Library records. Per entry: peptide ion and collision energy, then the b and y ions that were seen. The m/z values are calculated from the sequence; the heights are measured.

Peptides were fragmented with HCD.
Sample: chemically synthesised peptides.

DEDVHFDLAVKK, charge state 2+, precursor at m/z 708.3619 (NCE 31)
147.113, 68 <y1>
245.077, 27 <b2>
275.208, 77 <y2>
360.104, 99 <b3>
374.276, 15 <y3>
445.313, 11 <y4>
459.172, 9 <b4>
479.279, 66 <y8++>
528.814, 34 <y9++>
558.397, 36 <y5>
586.327, 33 <y10++>
596.231, 50 <b5>
650.848, 27 <y11++>
673.424, 23 <y6>
743.299, 28 <b6>
820.493, 77 <y7>
858.326, 43 <b7>
957.552, 85 <y8>
971.411, 39 <b8>
1042.448, 100 <b9>
1056.620, 9 <y9>
1141.516, 54 <b10>
1171.647, 7 <y10>
1269.611, 11 <b11>

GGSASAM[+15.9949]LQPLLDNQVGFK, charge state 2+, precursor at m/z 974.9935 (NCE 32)
147.113, 8 <y1>
202.082, 6 <b3>
273.119, 5 <b4>
294.181, 5 <y2>
351.203, 25 <y3>
360.151, 3 <b5>
431.188, 7 <b6>
450.271, 12 <y4>
578.224, 9 <b7>
578.330, 8 <y5>
691.308, 7 <b8>
692.373, 21 <y6>
807.400, 21 <y7>
819.367, 5 <b9>
920.484, 15 <y8>
1033.568, 5 <y9>
1130.620, 100 <y10>
1258.679, 8 <y11>
1371.763, 12 <y12>

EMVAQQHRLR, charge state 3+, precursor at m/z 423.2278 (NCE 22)
175.119, 4 <y1>
261.090, 5 <b2>
291.185, 4 <y4++>
355.214, 10 <y5++>
419.244, 34 <y6++>
454.762, 100 <y7++>
504.297, 80 <y8++>
569.817, 4 <y9++>

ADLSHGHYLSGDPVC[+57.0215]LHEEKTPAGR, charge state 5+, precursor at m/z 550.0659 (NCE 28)
175.119, 7 <y1>
187.071, 12 <b2>
200.619, 65 <y4++>
232.140, 5 <y2>
251.143, 15 <y5++>
300.155, 6 <b3>
303.178, 22 <y3>
359.667, 11 <b7++>
379.711, 4 <y7++>
387.187, 4 <b4>
400.230, 94 <y4>
433.215, 4 <y11+++>
441.199, 28 <b8++>
497.741, 35 <b9++>
498.589, 73 <y13+++>
501.278, 13 <y5>
512.762, 24 <y9++>
524.246, 10 <b5>
536.931, 8 <y14+++>
541.257, 43 <b10++>
569.304, 14 <y10++>
581.268, 8 <b6>
584.949, 27 <y16+++>
622.644, 9 <y17+++>
627.281, 100 <b12++>
649.320, 78 <y11++>
675.807, 25 <b13++>
698.854, 10 <y12++>
718.327, 24 <b7>
725.341, 15 <b14++>
747.380, 48 <y13++>
749.348, 17 <b20+++>
804.894, 5 <y14++>
833.404, 10 <y15++>
876.920, 18 <y16++>
881.390, 8 <b8>
994.474, 8 <b9>
1253.555, 7 <b12>

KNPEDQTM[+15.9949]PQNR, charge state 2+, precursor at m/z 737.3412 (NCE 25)
175.119, 4 <y1>
243.145, 36 <b2>
469.241, 5 <b4>
514.273, 37 <y4>
584.267, 41 <b5>
616.272, 72 <y10++>
661.309, 10 <y5>
673.294, 76 <y11++>
762.356, 10 <y6>
813.374, 3 <b7>
890.415, 39 <y7>
960.409, 13 <b8>
1005.442, 16 <y8>
1134.484, 3 <y9>
1231.537, 100 <y10>
1345.580, 15 <y11>

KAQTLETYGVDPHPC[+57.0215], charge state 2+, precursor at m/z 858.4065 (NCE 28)
179.048, 9 <y1>
200.139, 2 <b2>
276.101, 100 <y2>
328.198, 6 <b3>
413.160, 5 <y3>
429.246, 4 <b4>
510.213, 82 <y4>
542.330, 8 <b5>
625.240, 4 <y5>
671.372, 9 <b6>
720.859, 9 <b13++>
724.308, 1 <y6>
758.840, 1 <y13++>
769.386, 1 <b14++>
772.420, 6 <b7>
781.330, 6 <y7>
935.483, 7 <b8>
944.393, 5 <y8>
992.505, 3 <b9>
1045.441, 7 <y9>
1091.573, 6 <b10>
1174.483, 7 <y10>
1206.600, 50 <b11>
1287.567, 4 <y11>
1303.653, 1 <b12>
1388.615, 4 <y12>
1440.712, 11 <b13>
1516.674, 1 <y13>
1587.711, 2 <y14>

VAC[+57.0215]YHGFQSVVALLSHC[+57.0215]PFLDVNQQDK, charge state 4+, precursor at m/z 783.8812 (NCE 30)
147.113, 17 <y1>
171.113, 28 <b2>
262.140, 6 <y2>
390.198, 17 <y3>
482.211, 18 <b8++>
525.727, 40 <b9++>
575.261, 27 <b10++>
632.300, 41 <y5>
660.314, 20 <b12++>
682.319, 23 <y11++>
731.368, 43 <y6>
750.849, 32 <y12++>
794.365, 28 <y13++>
835.356, 7 <b7>
846.395, 69 <y7>
850.907, 27 <y14++>
885.443, 6 <b16++>
907.449, 41 <y15++>
942.967, 92 <y16++>
959.479, 42 <y8>
963.414, 20 <b8>
965.459, 45 <b17++>
992.501, 100 <y17++>
1011.816, 23 <y26+++>
1042.036, 7 <y18++>
1050.446, 41 <b9>
1085.552, 7 <y19++>
1087.519, 29 <b19++>
1149.515, 36 <b10>
1201.575, 21 <b21++>
1203.600, 63 <y10>
1363.631, 9 <y11>

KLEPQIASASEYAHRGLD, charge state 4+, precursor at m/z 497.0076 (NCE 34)
134.045, 21 <y1>
234.644, 1 <b4++>
242.186, 7 <b2>
247.129, 2 <y2>
298.674, 19 <b5++>
334.677, 4 <y6++>
355.216, 4 <b6++>
371.229, 46 <b3>
390.734, 1 <b7++>
416.209, 14 <y7++>
434.250, 1 <b8++>
460.251, 21 <y4>
469.769, 2 <b9++>
480.730, 9 <y8++>
524.246, 48 <y9++>
559.765, 32 <y10++>
580.301, 3 <b16+++>
596.340, 100 <b5>
603.281, 76 <y11++>
638.799, 50 <y12++>
668.347, 37 <y6>
695.341, 7 <y13++>
709.424, 26 <b6>
780.461, 2 <b7>
831.411, 29 <y7>
960.453, 10 <y8>
1047.485, 13 <y9>
1118.522, 3 <y10>
1205.555, 2 <y11>

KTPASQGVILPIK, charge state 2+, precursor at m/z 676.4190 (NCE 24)
147.113, 7 <y1>
230.150, 26 <b2>
357.250, 25 <y3>
470.334, 5 <y4>
546.824, 6 <b11++>
561.848, 100 <y11++>
583.418, 6 <y5>
603.366, 6 <b12++>
612.372, 34 <y12++>
739.508, 5 <y7>
867.566, 6 <y8>
882.504, 8 <b9>
954.598, 8 <y9>
995.588, 23 <b10>
1025.635, 4 <y10>
1122.688, 64 <y11>
1205.725, 8 <b12>
1223.736, 12 <y12>

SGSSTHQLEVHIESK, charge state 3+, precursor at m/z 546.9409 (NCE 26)
145.061, 52 <b2>
147.113, 10 <y1>
232.093, 20 <b3>
234.145, 79 <y2>
279.119, 1 <b6++>
307.169, 37 <y5++>
319.125, 3 <b4>
343.149, 3 <b7++>
356.703, 50 <y6++>
363.187, 13 <y3>
399.691, 5 <b8++>
420.173, 2 <b5>
421.224, 5 <y7++>
464.212, 13 <b9++>
476.271, 32 <y4>
477.766, 7 <y8++>
513.746, 4 <b10++>
541.796, 11 <y9++>
557.231, 9 <b6>
582.276, 41 <b11++>
610.325, 59 <y10++>
613.330, 35 <y5>
638.818, 16 <b12++>
660.849, 34 <y11++>
685.290, 9 <b7>
703.339, 92 <b13++>
704.365, 68 <y12++>
712.399, 21 <y6>
746.855, 15 <b14++>
747.881, 100 <y13++>
776.392, 52 <y14++>
798.374, 8 <b8>
841.441, 13 <y7>
927.417, 27 <b9>
954.525, 8 <y8>
1026.485, 15 <b10>
1082.584, 5 <y9>
1163.544, 1 <b11>

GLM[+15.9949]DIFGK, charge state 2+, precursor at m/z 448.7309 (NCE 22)
147.113, 3 <y1>
171.113, 31 <b2>
204.134, 15 <y2>
318.148, 5 <b3>
351.203, 15 <y3>
363.678, 31 <y6++>
420.220, 11 <y7++>
433.175, 4 <b4>
464.287, 5 <y4>
546.259, 4 <b5>
579.314, 26 <y5>
693.328, 3 <b6>
726.349, 100 <y6>
750.349, 1 <b7>